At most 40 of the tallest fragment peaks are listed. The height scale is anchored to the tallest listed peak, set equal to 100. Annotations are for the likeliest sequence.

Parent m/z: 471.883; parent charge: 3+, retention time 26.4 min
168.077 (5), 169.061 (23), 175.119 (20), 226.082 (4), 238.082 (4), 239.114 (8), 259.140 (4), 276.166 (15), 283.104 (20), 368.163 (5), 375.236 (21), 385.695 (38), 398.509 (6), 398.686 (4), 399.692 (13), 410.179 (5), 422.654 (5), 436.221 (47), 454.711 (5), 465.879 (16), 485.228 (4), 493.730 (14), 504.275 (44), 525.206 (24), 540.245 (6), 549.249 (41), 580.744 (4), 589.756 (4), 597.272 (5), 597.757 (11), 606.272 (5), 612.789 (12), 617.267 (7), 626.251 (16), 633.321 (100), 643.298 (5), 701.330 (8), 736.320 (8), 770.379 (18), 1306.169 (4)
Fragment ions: y1 +R = 175.12, y2 +T = 276.17, y3 +V = 375.24, y4 +E = 504.28, y5 +E = 633.32, y6 +H = 770.38, y6++ = 385.70, y7++ +T = 436.22, y8++ +D = 493.73, y11++ +GNQ = 643.30, y2-NH3 = 259.14, y9-NH3++ = 549.25, y10-NH3++ = 606.27, b2-H2O = 168.08, b2-NH3 = 169.06, b3-NH3 = 283.10, b4-H2O = 410.18, b5-H2O = 525.21, b6-H2O = 626.25, prec-H2O+++ = 465.88, int. TH = 239.11
Peptide call: QGNQDTHEEVTR, 99%
Modifications: none; Molecular formula: C55H88N20O24; Calculated monoisotopic mass: 1412.6280 Da; Explained intensity: 80%; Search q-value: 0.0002; Order not fixed by the main ion series: G2-Q4

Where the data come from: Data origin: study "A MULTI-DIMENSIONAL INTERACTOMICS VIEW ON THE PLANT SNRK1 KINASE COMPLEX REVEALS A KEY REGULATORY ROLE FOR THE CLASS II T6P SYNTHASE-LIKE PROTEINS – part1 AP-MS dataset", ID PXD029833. The origin of the sample is Arabidopsis thaliana. Protease: trypsin.